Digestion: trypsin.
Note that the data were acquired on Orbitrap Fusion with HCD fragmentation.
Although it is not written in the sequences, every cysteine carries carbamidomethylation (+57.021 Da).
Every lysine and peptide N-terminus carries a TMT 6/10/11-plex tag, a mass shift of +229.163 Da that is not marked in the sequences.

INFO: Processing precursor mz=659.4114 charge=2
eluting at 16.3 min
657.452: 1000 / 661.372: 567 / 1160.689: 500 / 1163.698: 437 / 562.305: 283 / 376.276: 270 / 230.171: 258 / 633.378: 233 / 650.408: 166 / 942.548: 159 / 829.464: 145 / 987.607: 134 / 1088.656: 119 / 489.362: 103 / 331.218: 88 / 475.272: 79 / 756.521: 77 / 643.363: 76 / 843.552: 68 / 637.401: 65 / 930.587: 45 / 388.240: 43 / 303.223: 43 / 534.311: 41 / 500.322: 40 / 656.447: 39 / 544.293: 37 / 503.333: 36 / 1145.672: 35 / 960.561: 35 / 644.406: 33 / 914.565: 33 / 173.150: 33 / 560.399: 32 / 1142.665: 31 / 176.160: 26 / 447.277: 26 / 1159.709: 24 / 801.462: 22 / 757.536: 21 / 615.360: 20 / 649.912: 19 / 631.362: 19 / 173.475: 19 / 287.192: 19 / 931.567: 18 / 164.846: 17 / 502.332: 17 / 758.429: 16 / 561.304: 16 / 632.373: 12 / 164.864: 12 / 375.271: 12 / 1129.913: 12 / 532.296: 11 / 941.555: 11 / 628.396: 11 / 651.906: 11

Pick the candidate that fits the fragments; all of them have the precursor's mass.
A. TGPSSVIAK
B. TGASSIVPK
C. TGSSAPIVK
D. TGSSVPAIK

The peptide is TGSSVPAIK (D).

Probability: 99%
Peaks accounted for: 657.452 is y4; 661.372 is b5; 562.305 is b4; 376.276 is y1; 230.171 is intact tag; 633.378 is a5; 650.408 is parent-H2O 2+; 942.548 is b8; 829.464 is b7; 987.607 is y8; 489.362 is y2; 331.218 is b1; 475.272 is b3; 756.521 is y5; 643.363 is b5-H2O; 843.552 is y6; 930.587 is y7; 388.240 is b2; 303.223 is a1; 534.311 is a4; 544.293 is b4-H2O; 560.399 is y3; 447.277 is a3; 758.429 is b6